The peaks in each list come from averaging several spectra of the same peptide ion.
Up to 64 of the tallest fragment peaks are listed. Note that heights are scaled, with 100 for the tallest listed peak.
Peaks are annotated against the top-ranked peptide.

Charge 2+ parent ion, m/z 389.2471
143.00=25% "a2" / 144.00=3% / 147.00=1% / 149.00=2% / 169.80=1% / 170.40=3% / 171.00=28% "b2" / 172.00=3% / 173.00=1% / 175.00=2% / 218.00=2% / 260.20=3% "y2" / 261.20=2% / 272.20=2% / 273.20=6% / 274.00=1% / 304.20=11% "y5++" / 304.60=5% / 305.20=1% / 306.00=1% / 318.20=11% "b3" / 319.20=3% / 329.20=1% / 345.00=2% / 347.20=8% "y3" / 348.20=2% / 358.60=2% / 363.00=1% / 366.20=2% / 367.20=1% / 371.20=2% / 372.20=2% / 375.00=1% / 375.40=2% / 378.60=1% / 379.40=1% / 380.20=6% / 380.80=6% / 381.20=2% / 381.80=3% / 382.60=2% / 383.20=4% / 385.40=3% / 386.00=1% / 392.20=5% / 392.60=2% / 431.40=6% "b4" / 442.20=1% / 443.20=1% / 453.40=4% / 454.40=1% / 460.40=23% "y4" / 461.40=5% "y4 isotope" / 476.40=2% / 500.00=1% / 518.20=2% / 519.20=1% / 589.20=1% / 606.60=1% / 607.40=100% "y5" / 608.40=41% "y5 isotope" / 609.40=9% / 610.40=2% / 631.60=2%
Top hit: GLFISIK
Assignment confidence: 98%
Formula: C38H64N8O9
Calculated mass: 776.4796 Da
Intensity explained: 68%
Bonds covered: 4 of 6

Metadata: Sample origin: Danio rerio. Fragmentation by CID. Expect fragment mass errors of up to 0.5 m/z.